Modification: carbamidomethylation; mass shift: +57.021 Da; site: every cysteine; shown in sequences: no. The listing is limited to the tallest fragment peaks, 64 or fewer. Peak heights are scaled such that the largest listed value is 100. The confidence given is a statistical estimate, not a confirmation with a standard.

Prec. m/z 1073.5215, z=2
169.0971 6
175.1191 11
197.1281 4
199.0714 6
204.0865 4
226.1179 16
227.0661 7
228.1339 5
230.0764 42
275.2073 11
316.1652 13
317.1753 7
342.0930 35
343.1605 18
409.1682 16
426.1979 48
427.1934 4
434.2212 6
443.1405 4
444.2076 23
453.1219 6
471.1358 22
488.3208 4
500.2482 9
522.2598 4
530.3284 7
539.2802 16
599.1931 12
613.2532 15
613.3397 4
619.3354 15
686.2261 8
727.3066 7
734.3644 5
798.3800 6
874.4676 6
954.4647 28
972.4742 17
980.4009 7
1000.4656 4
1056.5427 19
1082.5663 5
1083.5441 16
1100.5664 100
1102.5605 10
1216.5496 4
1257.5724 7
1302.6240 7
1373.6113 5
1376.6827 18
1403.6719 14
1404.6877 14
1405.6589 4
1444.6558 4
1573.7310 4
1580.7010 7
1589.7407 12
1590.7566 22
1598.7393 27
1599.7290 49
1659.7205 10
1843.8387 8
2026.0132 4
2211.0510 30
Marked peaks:
230.0764 b2
275.2073 y2
343.1605 b3
426.1979 b4-H2O
444.2076 b4
488.3208 y4
539.2802 b5-H2O
613.2532 int(PERDD)
874.4676 y7
1000.4656 b17(2+)
1083.5441 y9-NH3
1100.5664 y9
1302.6240 y11
1403.6719 y12
1589.7407 y13
1590.7566 y13 isotope
Putative peptide: DNLTLWTSDPERDDNVKK, probability 99%
Modified residues: none | Chemical formula: C91H144N26O34 | Share of listed intensity explained: 40% | Bond coverage: 11 of 17 | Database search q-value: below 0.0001 | Precursor neutral mass: 2145.028 Da

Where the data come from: Taxon: Schistosoma mansoni. Conditions of this sample: material: male posterior third (back end); time: adult, 45 days after mouse infection; sex: male. Proteolysis: trypsin.